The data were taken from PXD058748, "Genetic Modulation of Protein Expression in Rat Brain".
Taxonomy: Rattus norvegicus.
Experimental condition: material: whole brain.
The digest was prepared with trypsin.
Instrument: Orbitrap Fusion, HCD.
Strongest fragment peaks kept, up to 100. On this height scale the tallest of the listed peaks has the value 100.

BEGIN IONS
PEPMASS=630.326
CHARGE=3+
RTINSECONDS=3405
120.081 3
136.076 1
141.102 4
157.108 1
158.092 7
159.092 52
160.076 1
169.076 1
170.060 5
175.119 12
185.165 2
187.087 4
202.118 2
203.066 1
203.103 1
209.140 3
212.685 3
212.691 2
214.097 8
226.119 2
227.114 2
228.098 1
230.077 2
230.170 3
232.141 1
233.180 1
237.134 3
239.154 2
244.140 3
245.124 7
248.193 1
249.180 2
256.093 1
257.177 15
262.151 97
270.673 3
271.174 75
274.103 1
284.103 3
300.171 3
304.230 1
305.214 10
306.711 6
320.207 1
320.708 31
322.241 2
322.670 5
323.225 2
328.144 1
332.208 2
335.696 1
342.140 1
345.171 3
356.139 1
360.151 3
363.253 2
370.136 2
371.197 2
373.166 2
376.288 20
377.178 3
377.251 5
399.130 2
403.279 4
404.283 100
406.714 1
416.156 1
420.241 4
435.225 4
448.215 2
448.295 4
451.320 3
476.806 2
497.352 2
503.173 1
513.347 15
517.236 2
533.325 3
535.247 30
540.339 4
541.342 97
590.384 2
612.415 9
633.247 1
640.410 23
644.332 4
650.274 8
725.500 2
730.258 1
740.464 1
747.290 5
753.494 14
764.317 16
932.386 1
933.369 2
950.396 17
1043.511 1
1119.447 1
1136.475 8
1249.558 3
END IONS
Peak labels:
175.12 y1
262.15 y2
377.18 y3
448.22 y4
535.25 y5
650.27 y6
764.32 y7
950.40 y8
1136.48 y9
1249.56 y10
404.28 b1
541.34 b2
271.17 b2(2+)
640.41 b3
320.71 b3(2+)
753.49 b4
377.25 b4(2+)
157.11 y1-18
158.09 y1-17
244.14 y2-18
245.12 y2-17
360.15 y3-17
517.24 y5-18
633.25 y6-17
747.29 y7-17
932.39 y8-18
933.37 y8-17
1119.45 y9-17
376.29 a1
513.35 a2
612.42 a3
725.50 a4
203.07 internal DS
209.14 internal HV-28
230.08 internal ND
237.13 internal HV
256.09 internal DSA-18
274.10 internal DSA
300.17 internal LW
345.17 internal WW-28
373.17 internal WW
416.16 internal WND
159.09 immonium W
305.21 whole tag
Proposed sequence: [TMTpro]-VHVLWWNDSADSR (confident)
Chemical formula: C79[13C]7H126N22[15N]2O24
Calculated monoisotopic mass: 1887.9552 Da
Intensity explained: 82%
Backbone bonds with an ion: 12 of 12
Observed mass: 1887.956 Da
Order not shown by the fragments: none